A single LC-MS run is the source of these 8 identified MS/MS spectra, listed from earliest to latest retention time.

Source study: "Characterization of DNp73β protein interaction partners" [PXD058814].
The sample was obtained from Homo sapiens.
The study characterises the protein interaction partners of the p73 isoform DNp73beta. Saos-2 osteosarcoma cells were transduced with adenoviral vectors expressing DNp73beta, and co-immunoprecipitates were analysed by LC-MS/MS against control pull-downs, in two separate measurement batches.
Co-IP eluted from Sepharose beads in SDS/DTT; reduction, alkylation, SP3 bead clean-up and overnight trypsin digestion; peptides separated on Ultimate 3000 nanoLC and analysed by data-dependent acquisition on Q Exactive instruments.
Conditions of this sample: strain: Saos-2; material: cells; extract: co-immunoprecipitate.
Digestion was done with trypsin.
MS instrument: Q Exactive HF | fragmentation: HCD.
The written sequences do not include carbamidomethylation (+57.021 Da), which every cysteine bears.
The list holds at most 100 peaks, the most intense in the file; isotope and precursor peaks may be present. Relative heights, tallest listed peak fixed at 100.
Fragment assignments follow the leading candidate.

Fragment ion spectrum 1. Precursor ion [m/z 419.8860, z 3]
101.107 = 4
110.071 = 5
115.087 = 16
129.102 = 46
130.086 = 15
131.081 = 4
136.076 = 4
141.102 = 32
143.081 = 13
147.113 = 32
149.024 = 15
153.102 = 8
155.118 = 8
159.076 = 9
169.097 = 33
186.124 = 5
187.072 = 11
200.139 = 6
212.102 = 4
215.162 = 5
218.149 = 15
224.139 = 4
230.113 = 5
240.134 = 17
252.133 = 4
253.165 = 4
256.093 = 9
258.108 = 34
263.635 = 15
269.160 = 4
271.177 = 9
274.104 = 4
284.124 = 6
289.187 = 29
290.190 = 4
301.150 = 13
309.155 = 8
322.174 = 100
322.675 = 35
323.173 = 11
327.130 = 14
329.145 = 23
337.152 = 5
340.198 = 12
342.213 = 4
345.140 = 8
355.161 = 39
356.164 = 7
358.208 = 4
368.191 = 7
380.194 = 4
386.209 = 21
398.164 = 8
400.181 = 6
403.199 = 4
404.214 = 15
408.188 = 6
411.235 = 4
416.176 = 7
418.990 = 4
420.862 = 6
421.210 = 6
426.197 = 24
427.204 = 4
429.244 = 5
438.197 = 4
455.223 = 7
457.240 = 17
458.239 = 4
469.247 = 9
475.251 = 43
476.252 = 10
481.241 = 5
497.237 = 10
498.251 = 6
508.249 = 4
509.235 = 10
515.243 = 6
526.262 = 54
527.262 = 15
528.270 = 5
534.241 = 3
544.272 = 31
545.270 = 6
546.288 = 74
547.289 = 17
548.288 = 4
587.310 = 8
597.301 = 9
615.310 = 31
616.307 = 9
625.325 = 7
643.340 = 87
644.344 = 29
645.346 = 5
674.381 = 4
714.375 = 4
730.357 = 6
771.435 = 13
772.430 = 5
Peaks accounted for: 101.107: a1, 129.102: b2 2+, 130.086: y1-NH3, 147.113: y1, 200.139: y2-H2O, 218.149: y2, 271.177: y3-H2O, 289.187: y3, 290.190: y3 isotope, 457.240: y5-H2O, 475.251: y5, 476.252: y5 isotope
Candidate sequences:
1. KKEPGDQEGAAK, 0.90

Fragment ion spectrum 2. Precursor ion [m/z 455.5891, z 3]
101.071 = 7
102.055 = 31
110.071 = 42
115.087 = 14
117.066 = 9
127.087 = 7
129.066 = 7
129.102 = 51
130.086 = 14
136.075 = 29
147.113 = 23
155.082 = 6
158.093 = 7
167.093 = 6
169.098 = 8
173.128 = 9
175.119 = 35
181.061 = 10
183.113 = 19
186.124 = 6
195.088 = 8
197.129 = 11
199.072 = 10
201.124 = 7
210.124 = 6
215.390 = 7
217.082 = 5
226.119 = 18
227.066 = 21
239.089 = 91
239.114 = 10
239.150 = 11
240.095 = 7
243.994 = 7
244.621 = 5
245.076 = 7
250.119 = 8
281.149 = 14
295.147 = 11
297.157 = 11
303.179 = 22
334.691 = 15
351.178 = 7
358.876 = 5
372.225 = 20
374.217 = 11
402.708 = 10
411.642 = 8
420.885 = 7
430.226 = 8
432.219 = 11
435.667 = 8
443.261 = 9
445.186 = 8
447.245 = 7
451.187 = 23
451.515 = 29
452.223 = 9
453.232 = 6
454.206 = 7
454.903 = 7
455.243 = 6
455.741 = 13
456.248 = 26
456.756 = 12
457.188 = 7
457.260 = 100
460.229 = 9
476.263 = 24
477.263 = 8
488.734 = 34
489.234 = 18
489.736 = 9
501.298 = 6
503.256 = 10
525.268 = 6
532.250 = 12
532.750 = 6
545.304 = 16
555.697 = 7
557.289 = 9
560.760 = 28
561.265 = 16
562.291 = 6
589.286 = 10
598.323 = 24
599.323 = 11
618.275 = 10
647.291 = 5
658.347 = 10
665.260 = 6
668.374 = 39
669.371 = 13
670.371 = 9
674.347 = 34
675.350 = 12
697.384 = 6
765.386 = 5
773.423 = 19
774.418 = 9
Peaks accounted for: 101.071: Q immonium, 102.055: E immonium, 129.102: y1-H2O, 130.086: y1-NH3, 147.113: y1, 334.691: y6 2+, 372.225: y3, 430.226: b4, 443.261: y4, 453.232: b9-NH3 2+, 598.323: b6, 599.323: b6 isotope, 668.374: y6, 669.371: y6 isotope, 670.371: y6 2nd isotope, 697.384: b7
Candidate sequences:
1. TKAEPAVPQAPQK, 0.90

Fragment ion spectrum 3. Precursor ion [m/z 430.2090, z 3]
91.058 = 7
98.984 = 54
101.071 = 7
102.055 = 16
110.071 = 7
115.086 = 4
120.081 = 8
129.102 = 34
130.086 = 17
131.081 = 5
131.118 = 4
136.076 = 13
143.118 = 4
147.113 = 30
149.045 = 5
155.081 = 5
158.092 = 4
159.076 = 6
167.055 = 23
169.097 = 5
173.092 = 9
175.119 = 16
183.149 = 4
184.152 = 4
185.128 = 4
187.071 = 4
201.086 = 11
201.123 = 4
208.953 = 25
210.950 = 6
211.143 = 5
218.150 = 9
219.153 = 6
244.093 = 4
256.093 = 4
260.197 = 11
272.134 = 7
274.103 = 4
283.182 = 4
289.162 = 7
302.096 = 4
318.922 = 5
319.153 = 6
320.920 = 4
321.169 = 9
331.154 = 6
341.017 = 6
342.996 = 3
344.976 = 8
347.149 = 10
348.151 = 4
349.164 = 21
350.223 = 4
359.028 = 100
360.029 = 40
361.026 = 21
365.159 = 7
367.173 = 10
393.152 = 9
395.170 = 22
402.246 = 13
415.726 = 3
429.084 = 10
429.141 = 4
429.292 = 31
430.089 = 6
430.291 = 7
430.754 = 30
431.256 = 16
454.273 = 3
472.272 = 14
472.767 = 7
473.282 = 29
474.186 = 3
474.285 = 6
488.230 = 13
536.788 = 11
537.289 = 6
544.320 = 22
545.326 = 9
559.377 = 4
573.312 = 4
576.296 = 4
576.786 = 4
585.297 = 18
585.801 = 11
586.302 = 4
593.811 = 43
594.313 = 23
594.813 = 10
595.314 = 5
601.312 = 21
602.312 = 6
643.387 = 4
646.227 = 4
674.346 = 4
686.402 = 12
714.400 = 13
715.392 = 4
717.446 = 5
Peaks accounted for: 102.055: E immonium, 131.081: a2, 158.092: y1-NH3, 159.076: b2, 175.119: y1, 256.093: b3-H2O, 272.134: y2-NH3, 274.103: b3, 289.162: y2, 402.246: y3, 473.282: y4, 474.186: b5, 474.285: y4 isotope, 544.320: y5, 545.326: y5 isotope, 643.387: y6, 646.227: b7
Candidate sequences:
1. ASDAEGDVAALNR, 0.90

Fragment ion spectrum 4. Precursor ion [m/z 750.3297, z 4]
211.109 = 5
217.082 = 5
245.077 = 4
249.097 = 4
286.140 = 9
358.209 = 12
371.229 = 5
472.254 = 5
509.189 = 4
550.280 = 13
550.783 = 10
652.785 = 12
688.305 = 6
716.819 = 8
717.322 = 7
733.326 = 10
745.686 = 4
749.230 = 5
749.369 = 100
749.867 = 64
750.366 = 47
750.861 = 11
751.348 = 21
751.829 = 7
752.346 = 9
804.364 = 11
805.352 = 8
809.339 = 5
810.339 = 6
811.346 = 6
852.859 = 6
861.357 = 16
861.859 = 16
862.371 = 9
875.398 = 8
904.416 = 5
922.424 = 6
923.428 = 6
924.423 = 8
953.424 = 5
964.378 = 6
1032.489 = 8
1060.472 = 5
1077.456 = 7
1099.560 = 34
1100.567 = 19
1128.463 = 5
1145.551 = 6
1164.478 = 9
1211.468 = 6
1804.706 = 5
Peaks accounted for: 358.209: y3, 472.254: y4, 652.785: b11 2+, 688.305: b12 2+, 716.819: b13 2+, 717.322: b13 2+ isotope, 733.326: y6, 804.364: y7, 809.339: b23 3+, 861.357: b16 2+, 861.859: b16 2+ isotope, 875.398: y8, 1077.456: y10, 1164.478: y11
Candidate sequences:
1. LSHEDDHILEDAGSSDISSDAACTNPNK, 0.90

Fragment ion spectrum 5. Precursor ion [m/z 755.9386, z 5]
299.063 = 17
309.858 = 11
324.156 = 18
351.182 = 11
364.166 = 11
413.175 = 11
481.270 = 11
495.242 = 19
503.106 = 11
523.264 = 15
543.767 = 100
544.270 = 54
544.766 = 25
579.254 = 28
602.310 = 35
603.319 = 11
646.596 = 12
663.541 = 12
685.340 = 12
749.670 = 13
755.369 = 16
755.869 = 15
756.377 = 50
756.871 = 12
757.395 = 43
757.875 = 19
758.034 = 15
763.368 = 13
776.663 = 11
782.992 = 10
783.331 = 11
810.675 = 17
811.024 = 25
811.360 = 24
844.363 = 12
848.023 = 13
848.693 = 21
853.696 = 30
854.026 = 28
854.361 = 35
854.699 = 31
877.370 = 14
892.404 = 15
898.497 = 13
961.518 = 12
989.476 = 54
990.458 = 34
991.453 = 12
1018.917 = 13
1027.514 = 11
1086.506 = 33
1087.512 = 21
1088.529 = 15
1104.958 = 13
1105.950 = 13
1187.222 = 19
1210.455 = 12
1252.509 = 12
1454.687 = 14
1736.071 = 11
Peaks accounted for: 324.156: internal PPE, 351.182: b3, 364.166: y3, 495.242: y9 2+, 523.264: b5, 543.767: y10 2+, 544.270: y10 2+ isotope, 579.254: y5, 602.310: b6-H2O, 603.319: b6-H2O isotope, 763.368: y7, 810.675: b22 3+, 853.696: b23 3+, 854.026: b23 3+ isotope, 854.361: b23 3+ 2nd isotope, 854.699: b23 3+ 3rd isotope, 892.404: y8, 989.476: y9, 1086.506: y10, 1087.512: y10 isotope
Candidate sequences:
1. VNHATPSAAYAHSADRDWYSDNEMPPEALSQGCK, 0.90

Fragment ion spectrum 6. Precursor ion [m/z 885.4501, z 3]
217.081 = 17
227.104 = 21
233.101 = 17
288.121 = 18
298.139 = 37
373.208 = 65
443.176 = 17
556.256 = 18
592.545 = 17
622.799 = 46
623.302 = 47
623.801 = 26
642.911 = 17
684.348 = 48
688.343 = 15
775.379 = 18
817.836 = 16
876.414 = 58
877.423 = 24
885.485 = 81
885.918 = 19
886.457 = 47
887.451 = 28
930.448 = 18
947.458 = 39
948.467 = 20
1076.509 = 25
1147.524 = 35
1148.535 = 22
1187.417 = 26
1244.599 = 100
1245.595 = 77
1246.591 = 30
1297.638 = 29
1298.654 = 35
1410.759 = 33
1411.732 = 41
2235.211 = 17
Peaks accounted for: 217.081: internal SE, 298.139: internal PAE, 373.208: y3, 443.176: internal PSEE, 556.256: internal PSEEL, 622.799: y12 2+, 623.302: y12 2+ isotope, 623.801: y12 2+ 2nd isotope, 688.343: y6, 775.379: y7, 876.414: y8, 877.423: y8 isotope, 930.448: y9-NH3, 947.458: y9, 948.467: y9 isotope, 1076.509: y10, 1147.524: y11, 1148.535: y11 isotope, 1244.599: y12, 1245.595: y12 isotope, 1246.591: y12 2nd isotope, 1297.638: b13, 1410.759: b14
Candidate sequences:
1. GVSEAAVLKPSEELPAEATSSVEPEK, 0.90

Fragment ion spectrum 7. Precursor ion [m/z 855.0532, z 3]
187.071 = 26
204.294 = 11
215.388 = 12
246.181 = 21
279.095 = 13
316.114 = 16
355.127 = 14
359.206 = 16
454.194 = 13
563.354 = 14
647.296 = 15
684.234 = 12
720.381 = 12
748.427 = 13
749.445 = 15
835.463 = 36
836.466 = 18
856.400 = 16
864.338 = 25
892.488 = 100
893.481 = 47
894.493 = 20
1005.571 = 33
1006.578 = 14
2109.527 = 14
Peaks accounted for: 187.071: internal GE, 246.181: y2, 279.095: internal DY, 316.114: internal GEE, 355.127: b3-NH3, 454.194: b4-NH3, 563.354: y5, 748.427: y7, 835.463: y8, 836.466: y8 isotope, 864.338: b7, 892.488: y9, 1005.571: y10, 1006.578: y10 isotope
Candidate sequences:
1. QENVDDYYDTGEELGSGQFAVVK, 0.90

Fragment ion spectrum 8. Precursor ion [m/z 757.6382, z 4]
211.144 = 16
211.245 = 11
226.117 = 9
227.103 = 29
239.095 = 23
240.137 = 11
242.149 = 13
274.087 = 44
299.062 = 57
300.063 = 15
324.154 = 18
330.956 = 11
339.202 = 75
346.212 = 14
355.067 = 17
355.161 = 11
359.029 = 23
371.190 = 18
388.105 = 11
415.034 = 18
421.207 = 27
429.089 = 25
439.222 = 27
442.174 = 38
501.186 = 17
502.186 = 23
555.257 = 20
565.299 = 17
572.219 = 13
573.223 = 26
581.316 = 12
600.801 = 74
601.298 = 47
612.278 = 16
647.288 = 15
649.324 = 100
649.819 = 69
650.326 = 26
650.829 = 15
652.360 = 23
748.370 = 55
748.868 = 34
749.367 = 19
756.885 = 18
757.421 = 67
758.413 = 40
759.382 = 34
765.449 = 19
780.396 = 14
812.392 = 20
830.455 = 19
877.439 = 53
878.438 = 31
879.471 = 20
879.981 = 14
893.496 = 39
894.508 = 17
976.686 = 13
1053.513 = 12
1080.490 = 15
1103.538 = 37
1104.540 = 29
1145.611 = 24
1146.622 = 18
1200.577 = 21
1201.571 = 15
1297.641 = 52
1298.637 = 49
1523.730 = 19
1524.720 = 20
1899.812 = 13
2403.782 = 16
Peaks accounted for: 242.149: internal ALG, 274.087: b2, 324.154: internal PEP, 339.202: internal LQP, 346.212: y3, 355.161: internal QPE, 371.190: internal GLEA, 421.207: internal PEPP, 439.222: y8 2+, 442.174: b4, 555.257: b5, 565.299: internal PLQPE, 600.801: y11 2+, 601.298: y11 2+ isotope, 612.278: b6, 649.324: y12 2+, 780.396: y7, 877.439: y8, 878.438: y8 isotope, 1103.538: y10, 1104.540: y10 isotope, 1200.577: y11, 1201.571: y11 isotope, 1297.641: y12, 1298.637: y12 isotope, 1523.730: y14, 1524.720: y14 isotope
Candidate sequences:
1. (+42.01)-ACPALGLEALQPLQPEPPPEPAFSEAQK, 0.90